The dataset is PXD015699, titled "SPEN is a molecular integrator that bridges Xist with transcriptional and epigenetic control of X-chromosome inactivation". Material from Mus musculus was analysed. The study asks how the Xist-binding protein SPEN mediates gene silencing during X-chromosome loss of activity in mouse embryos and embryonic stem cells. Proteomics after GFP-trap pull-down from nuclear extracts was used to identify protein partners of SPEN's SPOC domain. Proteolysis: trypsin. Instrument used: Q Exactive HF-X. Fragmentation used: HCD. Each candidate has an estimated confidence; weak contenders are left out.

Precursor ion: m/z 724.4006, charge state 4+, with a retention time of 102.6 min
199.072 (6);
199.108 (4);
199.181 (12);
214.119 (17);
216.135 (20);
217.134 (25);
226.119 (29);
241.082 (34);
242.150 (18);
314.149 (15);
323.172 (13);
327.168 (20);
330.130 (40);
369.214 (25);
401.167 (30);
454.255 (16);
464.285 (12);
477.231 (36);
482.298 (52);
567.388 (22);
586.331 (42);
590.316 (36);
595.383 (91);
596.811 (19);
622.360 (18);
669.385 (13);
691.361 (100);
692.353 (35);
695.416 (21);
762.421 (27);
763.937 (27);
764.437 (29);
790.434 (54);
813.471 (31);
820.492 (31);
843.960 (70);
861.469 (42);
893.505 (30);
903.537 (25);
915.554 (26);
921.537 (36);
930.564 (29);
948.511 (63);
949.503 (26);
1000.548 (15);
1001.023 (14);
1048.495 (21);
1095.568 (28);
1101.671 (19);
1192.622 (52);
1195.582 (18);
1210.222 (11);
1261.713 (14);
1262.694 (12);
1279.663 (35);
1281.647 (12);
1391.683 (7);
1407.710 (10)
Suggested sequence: LPSALLPQTPGSVLLQSPFSAVTLDQSK
Posterior probability: 99%
Elemental formula: C131H216N32O41 | Mass error: -2.3 ppm | Bond coverage: 16 of 27 | Protein: Sal-like protein 4 (Sall4, Q8BX22) | Position in protein: 331-358 | Protein's organism: Mus musculus
Fragment matches: y4 at 477.231, y5 at 590.316, y6 at 691.361, y7 at 790.434, y8 at 861.469, y9 at 948.511, y10 at 1095.568, y11 at 1192.622, y11++ at 596.811, y12 at 1279.663, y13 at 1407.710, b4 at 369.214, b5 at 482.298, b6 at 595.383, b8 at 820.492, b9 at 921.537, b13 at 1261.713, y2-H2O at 216.135, b5-H2O at 464.285, b9-H2O at 903.537, a6 at 567.388, internal-TP at 199.108, internal-PQ at 226.119, internal-LQ at 242.150, internal-PQT at 327.168